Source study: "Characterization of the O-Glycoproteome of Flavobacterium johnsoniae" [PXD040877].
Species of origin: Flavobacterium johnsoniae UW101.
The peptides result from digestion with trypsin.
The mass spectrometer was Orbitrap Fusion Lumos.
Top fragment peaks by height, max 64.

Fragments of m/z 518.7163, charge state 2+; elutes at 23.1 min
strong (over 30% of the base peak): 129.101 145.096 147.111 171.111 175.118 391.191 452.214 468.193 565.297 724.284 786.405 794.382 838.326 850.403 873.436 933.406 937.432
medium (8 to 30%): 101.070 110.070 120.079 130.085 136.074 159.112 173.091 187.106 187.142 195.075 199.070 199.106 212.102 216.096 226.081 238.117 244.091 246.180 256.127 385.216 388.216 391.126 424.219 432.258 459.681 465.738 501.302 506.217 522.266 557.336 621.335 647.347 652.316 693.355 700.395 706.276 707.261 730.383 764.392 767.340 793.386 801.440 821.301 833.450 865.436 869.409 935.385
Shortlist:
#1 TPNW[+31.9898]DSER, probable
Modifications: dioxidation on W4
Molecular formula: C42H61N13O18
Precursor error: -7.4 ppm
Matched intensity: 29%
Bonds covered: 6 of 7
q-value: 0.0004
Source protein: Transcription termination factor-like protein (Fjoh_2202, A5FHT9)
Protein positions: 224-231
Annotation: 171.11 -> a2, 175.12 -> y1, 199.11 -> b2, 391.19 -> y3, 459.68 -> y7-17^2+, 468.19 -> y7^2+, 506.22 -> y4, 706.28 -> y5-18, 707.26 -> y5-17, 724.28 -> y5, 821.30 -> y6-17, 838.33 -> y6, 935.39 -> y7